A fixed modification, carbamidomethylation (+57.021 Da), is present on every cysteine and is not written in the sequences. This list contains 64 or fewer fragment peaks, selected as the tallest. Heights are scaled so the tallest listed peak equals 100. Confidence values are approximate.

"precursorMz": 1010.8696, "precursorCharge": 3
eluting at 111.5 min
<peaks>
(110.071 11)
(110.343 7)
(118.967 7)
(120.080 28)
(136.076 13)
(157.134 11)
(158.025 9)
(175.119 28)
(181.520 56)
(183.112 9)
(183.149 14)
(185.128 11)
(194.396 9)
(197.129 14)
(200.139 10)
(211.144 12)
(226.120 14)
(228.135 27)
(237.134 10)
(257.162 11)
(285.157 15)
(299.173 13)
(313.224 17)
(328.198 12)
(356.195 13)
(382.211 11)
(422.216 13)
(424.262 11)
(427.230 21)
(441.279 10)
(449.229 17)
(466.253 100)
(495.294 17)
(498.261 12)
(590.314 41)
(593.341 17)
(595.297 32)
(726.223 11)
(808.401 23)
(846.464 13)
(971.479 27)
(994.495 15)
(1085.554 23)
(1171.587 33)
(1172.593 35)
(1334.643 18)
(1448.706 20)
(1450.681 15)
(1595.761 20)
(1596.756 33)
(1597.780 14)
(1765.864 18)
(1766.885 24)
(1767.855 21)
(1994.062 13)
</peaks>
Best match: LGGLGAAALATAAGGIGLFNYSLYNVEPGHR, probability 0.90
Monoisotopic mass: 3029.5723 Da; Share of listed intensity explained: 53%; Bond coverage: 11 of 30; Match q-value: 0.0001; Source protein: Prohibitin (TGME49_233100, A0A125YWW4); Residues: 11-41; Taxon: Toxoplasma gondii; Precursor neutral mass: 3029.587 Da; Order taken from the database: L1-G3, L4-I16, G17-L18, S22-L23, N25-V26, P28-H30
Assigned peaks:
mz,ion
110.07,Imm-H
120.08,Imm-F
136.08,Imm-Y
157.13,internal AL-CO
175.12,y1
185.13,internal AL
200.14,a3
228.14,b3
285.16,internal GGLG
299.17,internal GLGA
449.23,y4-NH3
466.25,y4
593.34,b8-H2O
595.30,y5
808.40,y7
971.48,y8
1171.59,y10
1172.59,y10 isotope
1334.64,y11
1448.71,y12
1595.76,y13
1596.76,y13 isotope
1765.86,y15

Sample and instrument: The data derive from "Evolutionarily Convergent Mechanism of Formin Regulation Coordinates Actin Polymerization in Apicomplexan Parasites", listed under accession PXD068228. In terms of species, the sample is from Toxoplasma gondii ME49. Experimental condition: strain: ME49; extract: in-gel tryptic digest. Proteins were cut into peptides with trypsin. Measurements were performed with Orbitrap Eclipse as the instrument.